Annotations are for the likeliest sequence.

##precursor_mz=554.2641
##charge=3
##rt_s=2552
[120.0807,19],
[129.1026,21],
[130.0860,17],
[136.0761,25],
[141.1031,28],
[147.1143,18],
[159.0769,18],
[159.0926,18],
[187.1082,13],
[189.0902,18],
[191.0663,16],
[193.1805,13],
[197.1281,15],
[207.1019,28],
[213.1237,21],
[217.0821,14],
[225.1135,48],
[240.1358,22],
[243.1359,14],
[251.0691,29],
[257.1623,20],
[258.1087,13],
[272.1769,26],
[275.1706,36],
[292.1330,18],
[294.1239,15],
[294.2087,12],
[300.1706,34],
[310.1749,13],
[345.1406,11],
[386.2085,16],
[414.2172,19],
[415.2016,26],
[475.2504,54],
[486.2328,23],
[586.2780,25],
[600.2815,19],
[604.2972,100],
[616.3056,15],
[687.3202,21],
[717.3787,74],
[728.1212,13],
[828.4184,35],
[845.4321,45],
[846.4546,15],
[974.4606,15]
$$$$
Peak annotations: y1 +K at 147.1143 | y2 +Q at 275.1706 | y4 +AE at 475.2504 | y5 +E at 604.2972 | y6 +I at 717.3787 | y7 +Q at 845.4321 | y8 +E at 974.4606 | b2 +LW at 300.1706 | b3 +D at 415.2016 | b4 +A at 486.2328 | b5 +N at 600.2815 | b6 +S at 687.3202 | y1-H2O at 129.1026 | y1-NH3 at 130.0860 | y2-H2O at 257.1623 | y3-H2O at 386.2085 | y5-H2O at 586.2780 | y7-NH3 at 828.4184 | y7-H2O^2 at 414.2172 | a2 at 272.1769 | int SE at 217.0821 | int IE at 243.1359 | int EQ at 258.1087 | int SEQ at 345.1406 | Imm-W at 159.0926
Best candidate: LWDANSEQIEAEQK
ID confidence: 99%
Calculated mass: 1659.7740 Da | Error: -2.1 ppm | Share of listed intensity explained: 63% | Bonds covered: 11 of 13 | Protein match: DNA, SC005 (AO090005000386, Q2USK9) | Location: 255-268 | Protein's organism: Aspergillus oryzae | Stretches of unproven order: L1-W2, A11-E12

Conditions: Species listed for the study: Lathyrus oleraceus and Aspergillus oryzae RIB40. The digestion used trypsin. Acquisition instrument: Orbitrap Exploris 480.